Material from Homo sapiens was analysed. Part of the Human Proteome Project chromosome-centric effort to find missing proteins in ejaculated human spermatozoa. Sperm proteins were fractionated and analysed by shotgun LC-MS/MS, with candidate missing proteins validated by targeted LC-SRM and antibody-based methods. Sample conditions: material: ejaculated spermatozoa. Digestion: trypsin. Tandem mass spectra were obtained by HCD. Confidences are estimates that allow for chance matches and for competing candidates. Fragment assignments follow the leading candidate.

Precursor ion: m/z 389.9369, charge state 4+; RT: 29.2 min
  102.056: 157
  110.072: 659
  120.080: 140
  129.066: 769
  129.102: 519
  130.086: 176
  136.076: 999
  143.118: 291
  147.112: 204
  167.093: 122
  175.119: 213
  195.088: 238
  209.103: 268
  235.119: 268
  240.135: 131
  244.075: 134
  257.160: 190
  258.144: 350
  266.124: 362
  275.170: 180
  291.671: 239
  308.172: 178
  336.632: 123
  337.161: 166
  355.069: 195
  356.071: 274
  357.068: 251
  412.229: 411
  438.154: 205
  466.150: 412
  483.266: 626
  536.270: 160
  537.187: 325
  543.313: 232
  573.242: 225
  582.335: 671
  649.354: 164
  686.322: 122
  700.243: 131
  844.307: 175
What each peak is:
- y1 +K, 147.112
- y2 +Q, 275.170
- y3 +H, 412.229
- y4 +A, 483.266
- y5 +V, 582.335
- y5²⁺, 291.671
- y1-H2O, 129.102
- y1-NH3, 130.086
- y2-H2O, 257.160
- y2-NH3, 258.144
- b4-H2O, 466.150
- b5-H2O, 537.187
- b6-H2O, 700.243
- b8-H2O, 844.307
- a1, 102.056
- GH-CO internal, 167.093
- GH internal, 195.088
- HA internal, 209.103
- HQ internal, 266.124
- VAH internal, 308.172
- AHQ internal, 337.161
- immonium H, 110.072
- immonium Y, 136.076
Peptide candidates:
* EC[Carbamidomethyl]GHAYSGIVAHQK (probable, 90%)
Modifications: carbamidomethylation on C2
Monoisotopic mass: 1555.7202 Da
Neutral mass: 1555.718 Da